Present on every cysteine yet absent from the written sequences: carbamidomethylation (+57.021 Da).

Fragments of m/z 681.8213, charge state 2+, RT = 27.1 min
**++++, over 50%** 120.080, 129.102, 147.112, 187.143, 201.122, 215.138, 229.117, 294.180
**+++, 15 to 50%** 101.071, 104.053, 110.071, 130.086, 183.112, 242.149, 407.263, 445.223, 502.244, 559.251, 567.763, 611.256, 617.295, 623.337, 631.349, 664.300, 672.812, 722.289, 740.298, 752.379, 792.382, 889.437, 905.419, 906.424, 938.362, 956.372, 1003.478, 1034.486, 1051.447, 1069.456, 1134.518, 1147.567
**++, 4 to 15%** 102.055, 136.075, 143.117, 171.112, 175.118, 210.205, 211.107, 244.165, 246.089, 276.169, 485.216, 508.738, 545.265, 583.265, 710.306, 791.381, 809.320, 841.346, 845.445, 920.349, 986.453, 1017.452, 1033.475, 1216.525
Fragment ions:
m/z 147.112: y1 +K
m/z 294.180: y2 +F
m/z 407.263: y3 +L
m/z 623.337: y5 +SE
m/z 752.379: y6 +E
m/z 889.437: y7 +H
m/z 445.223: y7²⁺
m/z 1003.478: y8 +N
m/z 502.244: y8²⁺
m/z 1134.518: y9 +M
m/z 567.763: y9²⁺
m/z 617.295: y10²⁺ +V
m/z 229.117: b2 +EV
m/z 611.256: b5 +MNH
m/z 740.298: b6 +E
m/z 956.372: b8 +SE
m/z 1069.456: b9 +L
m/z 1216.525: b10 +F
m/z 129.102: y1-H2O
m/z 130.086: y1-NH3
m/z 276.169: y2-H2O
m/z 986.453: y8-NH3
m/z 559.251: y9-NH3²⁺
m/z 211.107: b2-H2O
m/z 722.289: b6-H2O
m/z 809.320: b7-H2O
m/z 938.362: b8-H2O
m/z 1051.447: b9-H2O
m/z 102.055: a1
m/z 201.122: a2
m/z 583.265: a5
m/z 672.812: parent-H2O²⁺
m/z 246.089: int. MN
m/z 104.053: imm(M)
m/z 110.071: imm(H)
m/z 120.080: imm(F)
Assignment: EVMNHESELFK, probability 0.99
Mods: none
Monoisotopic mass: 1361.6286 Da
Precursor error: -0.4 ppm
Cleavages seen: 9 of 10
Protein match: Gelsolin-like protein 1 (LOC116300251, A0A6P8IEX9)
Measured neutral mass: 1361.628 Da
Looks chimeric with: TLIQNCGANTIR [z=2] - y1 175.118, b2 215.138, y6 631.349, y7 791.381, y8 905.419, y9 1033.475

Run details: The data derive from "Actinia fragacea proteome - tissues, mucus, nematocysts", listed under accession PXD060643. Organism(s): Actinia fragacea. Conditions of this sample: extract: SDT buffer protein extract, trypsin digest. The proteins underwent trypsin digestion. Analysis was carried out on Q Exactive HF.